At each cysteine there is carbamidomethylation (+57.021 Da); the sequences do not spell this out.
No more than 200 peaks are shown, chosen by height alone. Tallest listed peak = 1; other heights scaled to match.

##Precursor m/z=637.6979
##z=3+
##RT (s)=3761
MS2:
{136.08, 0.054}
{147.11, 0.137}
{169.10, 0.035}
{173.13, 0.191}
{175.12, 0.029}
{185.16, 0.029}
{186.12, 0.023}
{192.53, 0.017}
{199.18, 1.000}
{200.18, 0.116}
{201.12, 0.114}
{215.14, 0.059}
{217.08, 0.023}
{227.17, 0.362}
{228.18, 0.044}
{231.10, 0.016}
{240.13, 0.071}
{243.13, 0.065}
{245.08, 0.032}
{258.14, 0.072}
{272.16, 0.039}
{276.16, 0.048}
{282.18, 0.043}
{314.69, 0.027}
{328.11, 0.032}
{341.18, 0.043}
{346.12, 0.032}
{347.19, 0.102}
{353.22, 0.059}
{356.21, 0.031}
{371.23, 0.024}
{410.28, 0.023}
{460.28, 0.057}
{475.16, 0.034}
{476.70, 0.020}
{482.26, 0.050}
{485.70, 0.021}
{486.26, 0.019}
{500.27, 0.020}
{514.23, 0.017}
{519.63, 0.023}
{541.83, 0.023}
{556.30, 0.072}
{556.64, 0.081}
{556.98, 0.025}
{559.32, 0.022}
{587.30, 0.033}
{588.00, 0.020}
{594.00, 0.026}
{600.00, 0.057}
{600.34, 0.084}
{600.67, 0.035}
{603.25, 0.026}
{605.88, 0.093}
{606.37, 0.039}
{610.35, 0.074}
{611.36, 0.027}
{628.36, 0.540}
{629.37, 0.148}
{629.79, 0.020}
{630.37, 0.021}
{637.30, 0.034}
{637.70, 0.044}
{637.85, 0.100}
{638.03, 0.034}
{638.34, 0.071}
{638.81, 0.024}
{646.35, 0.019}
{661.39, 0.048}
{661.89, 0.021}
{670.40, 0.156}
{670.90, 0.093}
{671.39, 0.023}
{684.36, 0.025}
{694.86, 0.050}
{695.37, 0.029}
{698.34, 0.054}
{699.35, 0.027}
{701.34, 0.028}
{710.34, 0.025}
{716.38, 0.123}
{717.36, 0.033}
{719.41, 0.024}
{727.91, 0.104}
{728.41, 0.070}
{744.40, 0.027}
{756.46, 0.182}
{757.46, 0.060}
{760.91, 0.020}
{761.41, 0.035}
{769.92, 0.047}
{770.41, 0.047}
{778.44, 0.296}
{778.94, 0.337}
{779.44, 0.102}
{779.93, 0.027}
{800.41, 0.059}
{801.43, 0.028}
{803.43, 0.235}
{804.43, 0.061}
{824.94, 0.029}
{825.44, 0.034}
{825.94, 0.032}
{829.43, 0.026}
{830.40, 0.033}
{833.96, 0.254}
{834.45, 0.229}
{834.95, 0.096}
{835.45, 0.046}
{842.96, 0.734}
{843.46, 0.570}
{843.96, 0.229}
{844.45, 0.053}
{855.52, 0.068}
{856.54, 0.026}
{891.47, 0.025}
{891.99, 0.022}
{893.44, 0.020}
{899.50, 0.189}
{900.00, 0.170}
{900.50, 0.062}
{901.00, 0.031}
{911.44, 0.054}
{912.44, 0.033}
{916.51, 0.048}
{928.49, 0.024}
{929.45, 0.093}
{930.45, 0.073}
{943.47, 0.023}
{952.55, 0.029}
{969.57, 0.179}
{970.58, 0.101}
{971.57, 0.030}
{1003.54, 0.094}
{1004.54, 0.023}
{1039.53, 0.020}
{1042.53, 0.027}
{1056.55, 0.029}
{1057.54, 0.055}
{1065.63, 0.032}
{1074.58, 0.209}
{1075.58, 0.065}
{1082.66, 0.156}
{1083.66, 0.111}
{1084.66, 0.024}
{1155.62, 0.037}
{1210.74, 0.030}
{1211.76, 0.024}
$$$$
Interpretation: LLETDEKLNVKPALAEK (prob. 0.99)
PTMs: none
Chemical formula: C85H147N21O28
Theoretical neutral mass: 1910.0724 Da
Mass error: -0.3 ppm
Matched intensity: 70%
Backbone bonds with an ion: 15 of 16
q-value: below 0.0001
Source protein: AppA (BATR1942_03325, A0ABM5LVI0)
Location: 78-94
Taxon: Bacillus atrophaeus
Precursor neutral mass: 1910.072 Da
Order not shown by the fragments: P12-A13
Fragment annotation: 147.11 = y1+; 169.10 = internal-PA; 199.18 = a2+; 200.18 = a2+ 13C; 215.14 = internal-LE-CO; 217.08 = internal-TD; 227.17 = b2+; 228.18 = b2+ 13C; 231.10 = internal-ET; 243.13 = internal-LE; 245.08 = internal-DE; 258.14 = y2-H2O+; 276.16 = y2+; 282.18 = internal-PAL; 314.69 = y6++; 328.11 = internal-ETD-H2O; 346.12 = internal-ETD; 347.19 = y3+; 353.22 = internal-PALA; 356.21 = b3+; 371.23 = internal-EKL; 410.28 = internal-KPAL; 460.28 = y4+; 475.16 = internal-ETDE; 482.26 = internal-PALAE; 541.83 = y10++; 600.00 = y16+++; 600.34 = y16+++ 13C; 600.67 = y16+++ 13C2; 605.88 = y11++; 610.35 = y6-H2O+; 611.36 = y6-H2O+ 13C; 628.36 = y6+; 637.70 = p+++; 638.03 = p+++ 13C; 670.40 = y12++; 670.90 = y12++ 13C; 727.91 = y13++; 728.41 = y13++ 13C; 756.46 = y7+; 757.46 = y7+ 13C; 769.92 = y14-NH3++; 778.44 = y14++; 778.94 = y14++ 13C; 779.44 = y14++ 13C2; 779.93 = y14++ 13C3; 801.43 = a7+; 829.43 = b7+; 833.96 = y15-H2O++; 834.45 = y15-H2O++ 13C; 834.95 = y15-H2O++ 13C2; 835.45 = y15-H2O++ 13C3; 842.96 = y15++; 843.46 = y15++ 13C; 843.96 = y15++ 13C2; 844.45 = y15++ 13C3; 855.52 = y8+; 899.50 = y16++; 900.00 = y16++ 13C; 900.50 = y16++ 13C2; 901.00 = y16++ 13C3; 952.55 = y9-NH3+; 969.57 = y9+; 970.58 = y9+ 13C; 971.57 = y9+ 13C2; 1039.53 = b9-NH3+; 1056.55 = b9+; 1065.63 = y10-NH3+; 1082.66 = y10+; 1083.66 = y10+ 13C; 1084.66 = y10+ 13C2; 1155.62 = b10+
Likely also present: TVASISPETTIR/2 at m/z 637.85, with 175.12 = y1+; 201.12 = b2+; 272.16 = b3+; 803.43 = y7+; 916.51 = y8+; 1003.54 = y9+; 1074.58 = y10+

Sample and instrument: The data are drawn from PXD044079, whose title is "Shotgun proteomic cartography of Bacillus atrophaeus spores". Sample organism: Bacillus atrophaeus ATCC 9372. Conditions of this sample: strain: ATCC 9372; material: spores; extract: SDS-PAGE single band, trypsin digest. The protease here was trypsin. Instrument used: Q Exactive HF.